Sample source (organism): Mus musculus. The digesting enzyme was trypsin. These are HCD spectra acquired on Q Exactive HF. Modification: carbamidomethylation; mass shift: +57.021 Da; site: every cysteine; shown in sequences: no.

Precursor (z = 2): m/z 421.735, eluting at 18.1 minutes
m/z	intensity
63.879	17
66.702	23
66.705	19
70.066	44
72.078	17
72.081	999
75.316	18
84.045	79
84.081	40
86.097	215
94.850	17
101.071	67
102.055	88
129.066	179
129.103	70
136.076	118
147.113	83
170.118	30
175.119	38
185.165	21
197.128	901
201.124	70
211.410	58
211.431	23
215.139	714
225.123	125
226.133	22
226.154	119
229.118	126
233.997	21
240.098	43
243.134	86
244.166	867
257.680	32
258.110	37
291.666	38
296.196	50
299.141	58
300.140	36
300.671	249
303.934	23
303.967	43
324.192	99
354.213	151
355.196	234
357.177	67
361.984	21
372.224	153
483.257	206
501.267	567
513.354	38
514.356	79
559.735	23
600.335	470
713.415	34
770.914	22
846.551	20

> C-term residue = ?
It is lysine (K).

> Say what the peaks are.
  147.113 y1 +K
  244.166 y2 +P
  372.224 y3 +Q
  501.267 y4 +E
  600.335 y5 +V
  300.671 y5^2+
  713.415 y6 +I
  243.134 b2 +EI
  129.103 y1-H2O
  226.154 y2-H2O
  354.213 y3-H2O
  355.196 y3-NH3
  483.257 y4-H2O
  291.666 y5-H2O^2+
  225.123 b2-H2O
  324.192 b3-H2O
  102.055 a1
  215.139 a2
  201.124 internal VE-CO
  229.118 internal VE
  240.098 internal EQ-H2O
  258.110 internal EQ
  357.177 internal VEQ
  70.066 immonium P
  72.081 immonium V
  84.045 immonium E-H2O
  84.081 immonium K-NH3
  86.097 immonium L/I
  101.071 immonium Q

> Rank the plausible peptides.
EIVEQPK
Match confidence: 0.99

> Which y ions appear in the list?
y1, y2, y3, y4, y5 and y6.